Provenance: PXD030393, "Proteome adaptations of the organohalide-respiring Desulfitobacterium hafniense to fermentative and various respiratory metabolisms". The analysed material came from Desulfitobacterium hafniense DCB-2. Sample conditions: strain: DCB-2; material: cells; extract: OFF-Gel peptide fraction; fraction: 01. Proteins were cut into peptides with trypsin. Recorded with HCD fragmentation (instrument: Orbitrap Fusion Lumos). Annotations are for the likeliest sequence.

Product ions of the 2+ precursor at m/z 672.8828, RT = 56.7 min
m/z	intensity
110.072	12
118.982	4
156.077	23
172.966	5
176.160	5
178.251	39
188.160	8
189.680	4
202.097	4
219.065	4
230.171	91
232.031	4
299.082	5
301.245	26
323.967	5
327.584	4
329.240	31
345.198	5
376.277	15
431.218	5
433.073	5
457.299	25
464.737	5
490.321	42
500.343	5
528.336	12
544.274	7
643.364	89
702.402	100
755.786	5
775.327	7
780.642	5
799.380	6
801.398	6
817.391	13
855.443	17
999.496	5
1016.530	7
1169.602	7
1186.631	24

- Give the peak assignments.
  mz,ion
376.277,y_1
490.321,y_2
702.402,y_4
1016.530,y_7
329.240,b_1
457.299,b_2
528.336,b_3
643.364,b_4
855.443,b_6
999.496,y_7-NH3
301.245,a_1
500.343,a_3
230.171,whole tag

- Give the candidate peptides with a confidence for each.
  {"[TMT6plex]-VQADPDNK[TMT6plex]": "high"}

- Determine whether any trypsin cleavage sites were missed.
  Zero missed sites.

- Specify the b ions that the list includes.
  b1, b2, b3, b4 and b6.

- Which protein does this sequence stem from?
  Periplasmic solute binding protein (Dhaf_0042, B8FY06), residues 184 to 191.

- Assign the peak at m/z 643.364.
  At m/z 643.364: b_4, corresponding to the first 4 residues (VQAD), charge 1+.